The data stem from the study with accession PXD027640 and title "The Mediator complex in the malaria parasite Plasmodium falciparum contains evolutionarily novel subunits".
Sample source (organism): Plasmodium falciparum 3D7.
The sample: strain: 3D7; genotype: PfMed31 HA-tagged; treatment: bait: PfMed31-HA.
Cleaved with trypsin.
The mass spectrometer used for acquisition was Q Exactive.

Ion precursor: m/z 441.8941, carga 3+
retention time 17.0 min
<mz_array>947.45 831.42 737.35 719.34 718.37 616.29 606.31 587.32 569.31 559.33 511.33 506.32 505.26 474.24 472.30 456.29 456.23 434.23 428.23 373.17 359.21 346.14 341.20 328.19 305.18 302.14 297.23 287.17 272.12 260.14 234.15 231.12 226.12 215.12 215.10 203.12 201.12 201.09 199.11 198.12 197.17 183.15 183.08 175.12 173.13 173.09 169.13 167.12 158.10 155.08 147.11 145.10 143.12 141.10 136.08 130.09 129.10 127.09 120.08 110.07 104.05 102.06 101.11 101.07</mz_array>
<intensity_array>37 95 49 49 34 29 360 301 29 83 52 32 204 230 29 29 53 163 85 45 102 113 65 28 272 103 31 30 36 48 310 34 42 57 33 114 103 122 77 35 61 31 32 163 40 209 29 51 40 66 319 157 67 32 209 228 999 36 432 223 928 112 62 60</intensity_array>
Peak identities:
y1 +K 147.11
y2 +S 234.15
y3 +A 305.18
y4 +E 434.23
y5 +A 505.26
y6 +T 606.31
y7 +M 737.35
b2 +KM 260.14
b3 +V 359.21
b4 +D 474.24
b5 +I 587.32
b6 +M 718.37
y1-H2O 129.10
y1-NH3 130.09
y3-H2O 287.17
y7-H2O 719.34
y9-H2O 947.45
b3-H2O 341.20
b4-H2O 456.23
b5-H2O 569.31
a1 101.11
a5 559.33
internal-TA-CO 145.10
internal-TA-H2O 155.08
internal-TA 173.09
internal-AE-H2O 183.08
internal-AE 201.09
internal-MV-CO 203.12
internal-VD 215.10
internal-MV 231.12
internal-AEA 272.12
internal-TAE 302.14
internal-VDI 328.19
internal-MVD 346.14
internal-TAEA 373.17
immonium E 102.06
immonium M 104.05
Peptide candidates:
#1 KMVDIMTAEASK - 99%
Modifications: none
Chemical formula: C55H98N14O19S2
Mass error: +2.3 ppm
Matched intensity: 74%
Species: Plasmodium falciparum
Precursor neutral mass: 1322.660 Da
Residues whose order the peaks leave open: K1-M2